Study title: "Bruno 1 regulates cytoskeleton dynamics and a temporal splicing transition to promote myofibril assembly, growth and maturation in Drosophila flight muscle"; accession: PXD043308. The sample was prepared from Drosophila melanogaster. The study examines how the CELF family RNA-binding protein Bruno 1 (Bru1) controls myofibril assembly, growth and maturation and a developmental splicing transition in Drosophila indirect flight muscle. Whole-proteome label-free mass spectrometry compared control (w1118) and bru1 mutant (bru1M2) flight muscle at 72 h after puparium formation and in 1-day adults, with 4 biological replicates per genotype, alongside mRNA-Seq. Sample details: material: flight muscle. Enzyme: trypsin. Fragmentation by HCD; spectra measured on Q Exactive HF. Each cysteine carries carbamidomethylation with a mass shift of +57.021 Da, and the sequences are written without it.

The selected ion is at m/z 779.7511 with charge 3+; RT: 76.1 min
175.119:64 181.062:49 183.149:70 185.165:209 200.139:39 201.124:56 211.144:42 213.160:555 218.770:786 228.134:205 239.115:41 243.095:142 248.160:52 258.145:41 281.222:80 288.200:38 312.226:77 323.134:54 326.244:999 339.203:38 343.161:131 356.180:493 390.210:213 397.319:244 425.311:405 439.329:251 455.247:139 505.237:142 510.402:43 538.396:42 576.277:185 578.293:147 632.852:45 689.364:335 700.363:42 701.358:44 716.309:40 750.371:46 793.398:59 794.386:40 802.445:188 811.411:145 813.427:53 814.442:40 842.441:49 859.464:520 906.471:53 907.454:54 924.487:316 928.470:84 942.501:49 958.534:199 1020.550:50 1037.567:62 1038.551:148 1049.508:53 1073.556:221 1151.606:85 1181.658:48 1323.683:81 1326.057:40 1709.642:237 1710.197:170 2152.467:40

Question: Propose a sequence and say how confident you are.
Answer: QPLQQSELINLDVGLIADSQR 99%

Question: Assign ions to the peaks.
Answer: y1 at 175.119; b3 at 339.203; internal-NLD at 343.161; y3 at 390.210; y4 at 505.237; y5 at 576.277; b5-NH3 at 578.293; y6 at 689.364; y7 at 802.445; y8-NH3 at 842.441; y8 at 859.464; b8-H2O at 906.471; b8-NH3 at 907.454; b8 at 924.487; y9 at 958.534; b9-NH3 at 1020.550; b9 at 1037.567; y10 at 1073.556; b10 at 1151.606

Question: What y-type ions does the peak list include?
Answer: y1, y3, y4, y5, y6, y7, y8, y9 and y10.

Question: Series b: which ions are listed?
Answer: b3, b8, b9 and b10.

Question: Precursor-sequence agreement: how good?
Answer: Expected m/z 779.7518; deviation -0.9 ppm.